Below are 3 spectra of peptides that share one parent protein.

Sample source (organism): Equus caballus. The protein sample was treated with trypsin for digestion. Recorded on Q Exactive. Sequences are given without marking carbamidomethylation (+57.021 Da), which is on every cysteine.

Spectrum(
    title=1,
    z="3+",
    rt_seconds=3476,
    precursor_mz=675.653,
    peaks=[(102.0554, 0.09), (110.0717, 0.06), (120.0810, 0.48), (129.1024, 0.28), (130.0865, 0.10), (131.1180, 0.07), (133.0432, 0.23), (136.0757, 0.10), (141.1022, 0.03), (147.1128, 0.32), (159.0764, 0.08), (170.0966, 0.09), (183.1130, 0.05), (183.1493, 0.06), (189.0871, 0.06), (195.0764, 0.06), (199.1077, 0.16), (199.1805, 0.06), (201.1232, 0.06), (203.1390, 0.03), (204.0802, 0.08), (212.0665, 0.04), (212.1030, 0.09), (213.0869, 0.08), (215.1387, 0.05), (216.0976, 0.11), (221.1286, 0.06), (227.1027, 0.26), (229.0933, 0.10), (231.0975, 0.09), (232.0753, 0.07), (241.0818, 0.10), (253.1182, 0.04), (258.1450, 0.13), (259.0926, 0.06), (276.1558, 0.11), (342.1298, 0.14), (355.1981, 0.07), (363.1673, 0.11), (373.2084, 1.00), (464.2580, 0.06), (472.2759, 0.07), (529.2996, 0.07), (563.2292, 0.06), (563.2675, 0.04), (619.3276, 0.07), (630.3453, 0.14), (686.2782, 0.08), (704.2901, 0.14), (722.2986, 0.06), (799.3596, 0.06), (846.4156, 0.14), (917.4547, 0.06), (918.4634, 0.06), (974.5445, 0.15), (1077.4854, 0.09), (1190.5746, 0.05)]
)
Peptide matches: {"EETFNTLLCASETGVPEK": "99%"}
Peak assignments:
147.1128 → y1
276.1558 → y2
373.2084 → y3
472.2759 → y4
529.2996 → y5
630.3453 → y6
846.4156 → y8
917.4547 → y9
1077.4854 → y10
1190.5746 → y11
259.0926 → b2
722.2986 → b6
129.1024 → y1-H2O
130.0865 → y1-NH3
258.1450 → y2-H2O
355.1981 → y3-H2O
241.0818 → b2-H2O
342.1298 → b3-H2O
704.2901 → b6-H2O
102.0554 → a1
231.0975 → a2
159.0764 → internal AS
199.1077 → internal PE-CO
204.0802 → internal CA-CO
215.1387 → internal TL
216.0976 → internal NT
227.1027 → internal PE
232.0753 → internal CA
363.1673 → internal TFN
120.0810 → Imm-F
133.0432 → Imm-C(cam)
918.4634 → y9 iso1

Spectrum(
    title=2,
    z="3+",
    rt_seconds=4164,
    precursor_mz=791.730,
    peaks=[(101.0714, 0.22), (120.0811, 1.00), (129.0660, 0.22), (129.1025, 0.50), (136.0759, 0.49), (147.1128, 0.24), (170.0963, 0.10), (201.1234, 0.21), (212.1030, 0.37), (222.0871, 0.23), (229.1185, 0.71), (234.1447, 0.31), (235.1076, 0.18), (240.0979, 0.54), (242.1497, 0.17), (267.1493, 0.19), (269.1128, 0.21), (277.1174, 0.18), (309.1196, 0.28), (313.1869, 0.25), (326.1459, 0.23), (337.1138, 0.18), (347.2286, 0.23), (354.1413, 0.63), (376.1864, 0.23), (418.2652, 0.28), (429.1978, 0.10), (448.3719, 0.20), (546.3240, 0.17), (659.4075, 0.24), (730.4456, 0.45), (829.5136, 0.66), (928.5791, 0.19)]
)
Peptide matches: {"(pyro)-QQNPNGGFSSTQDTVVALQALSK": "99%"}
Peak assignments:
147.1128 → y1
234.1447 → y2
347.2286 → y3
418.2652 → y4
546.3240 → y5
659.4075 → y6
730.4456 → y7
829.5136 → y8
928.5791 → y9
240.0979 → b2
354.1413 → b3
129.1025 → y1-H2O
201.1234 → y4-NH3 2+
222.0871 → b2-H2O
337.1138 → b3-NH3
212.1030 → a2
326.1459 → a3
235.1076 → internal FS
242.1497 → internal LQ
313.1869 → internal ALQ
101.0714 → Imm-Q
120.0811 → Imm-F

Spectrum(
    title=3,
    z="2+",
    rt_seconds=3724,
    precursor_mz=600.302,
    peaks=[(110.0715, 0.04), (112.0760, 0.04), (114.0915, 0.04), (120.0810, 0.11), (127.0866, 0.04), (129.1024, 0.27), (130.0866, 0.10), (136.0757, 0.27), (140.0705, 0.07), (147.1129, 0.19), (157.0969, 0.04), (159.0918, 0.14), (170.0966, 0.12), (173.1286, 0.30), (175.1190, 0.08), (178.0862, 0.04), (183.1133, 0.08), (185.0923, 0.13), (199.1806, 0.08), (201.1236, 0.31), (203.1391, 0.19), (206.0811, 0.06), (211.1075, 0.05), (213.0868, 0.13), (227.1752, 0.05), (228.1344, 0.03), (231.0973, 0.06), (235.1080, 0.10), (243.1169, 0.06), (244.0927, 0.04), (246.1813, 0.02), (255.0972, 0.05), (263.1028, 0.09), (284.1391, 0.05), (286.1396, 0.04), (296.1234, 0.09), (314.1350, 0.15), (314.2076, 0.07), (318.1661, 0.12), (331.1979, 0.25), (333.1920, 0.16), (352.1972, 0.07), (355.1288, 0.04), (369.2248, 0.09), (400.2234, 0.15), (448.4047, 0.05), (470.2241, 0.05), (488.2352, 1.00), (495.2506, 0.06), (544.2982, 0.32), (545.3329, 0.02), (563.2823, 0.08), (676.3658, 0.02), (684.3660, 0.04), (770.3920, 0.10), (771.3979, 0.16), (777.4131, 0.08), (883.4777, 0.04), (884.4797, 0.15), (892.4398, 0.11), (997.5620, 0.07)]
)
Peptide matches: {"(pyro)-QVPDTITEWK": "99%"}
Peak assignments:
147.1129 → y1
333.1920 → y2
563.2823 → y4
676.3658 → y5
777.4131 → y6
892.4398 → y7
495.2506 → y8 2+
211.1075 → b2
129.1024 → y1-H2O
130.0866 → y1-NH3
183.1133 → a2
159.0918 → Imm-W

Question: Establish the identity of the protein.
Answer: Pregnancy zone protein (LOC100061763, F6REX3).

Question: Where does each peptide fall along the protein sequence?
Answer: QVPDTITEWK (763-772), EETFNTLLCASETGVPEK (919-936), QQNPNGGFSSTQDTVVALQALSK (1246-1268).

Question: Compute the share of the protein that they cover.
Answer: Covered residues: 51/1477 (3%).